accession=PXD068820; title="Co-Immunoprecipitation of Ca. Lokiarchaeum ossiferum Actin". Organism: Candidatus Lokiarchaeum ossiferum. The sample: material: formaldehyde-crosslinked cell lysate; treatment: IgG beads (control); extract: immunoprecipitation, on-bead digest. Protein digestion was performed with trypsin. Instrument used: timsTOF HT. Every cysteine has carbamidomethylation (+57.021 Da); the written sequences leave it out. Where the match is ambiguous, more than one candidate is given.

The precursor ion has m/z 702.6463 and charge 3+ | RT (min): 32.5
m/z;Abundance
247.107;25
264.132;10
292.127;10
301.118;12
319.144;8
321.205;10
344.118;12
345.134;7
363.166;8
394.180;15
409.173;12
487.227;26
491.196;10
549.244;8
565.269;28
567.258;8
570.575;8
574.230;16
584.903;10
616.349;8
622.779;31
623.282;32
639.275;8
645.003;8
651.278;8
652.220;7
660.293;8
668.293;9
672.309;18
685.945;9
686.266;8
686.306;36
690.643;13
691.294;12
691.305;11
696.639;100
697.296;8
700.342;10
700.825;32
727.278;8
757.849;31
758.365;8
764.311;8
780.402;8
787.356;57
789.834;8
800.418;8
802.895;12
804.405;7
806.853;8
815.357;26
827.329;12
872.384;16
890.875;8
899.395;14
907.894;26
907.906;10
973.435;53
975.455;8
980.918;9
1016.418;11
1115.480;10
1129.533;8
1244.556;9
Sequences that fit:
  QYANDNGVDGVWTHDDATK (75%)
  none of these (25%)
Measured neutral mass: 2104.917 Da
Fragment annotation: 264.132: a2; 292.127: b2; 344.118: internal-NDN; 363.166: b3; 394.180: y7^2; 487.227: y8^2; 549.244: y5; 565.269: y10^2; 574.230: b5-18; 622.779: y11^2; 623.282: y11^2 iso1; 668.293: y6-18; 672.309: y12^2; 686.306: y6; 696.639: precursor-18^3; 700.825: y13^2; 757.849: y14^2; 787.356: y7; 806.853: y15-17^2; 815.357: y15^2; 872.384: y16^2; 899.395: y17-17^2; 907.906: y17^2; 973.435: y8; 980.918: y18-17^2; 1016.418: b10-18; 1115.480: b11-18; 1129.533: y10; 1244.556: y11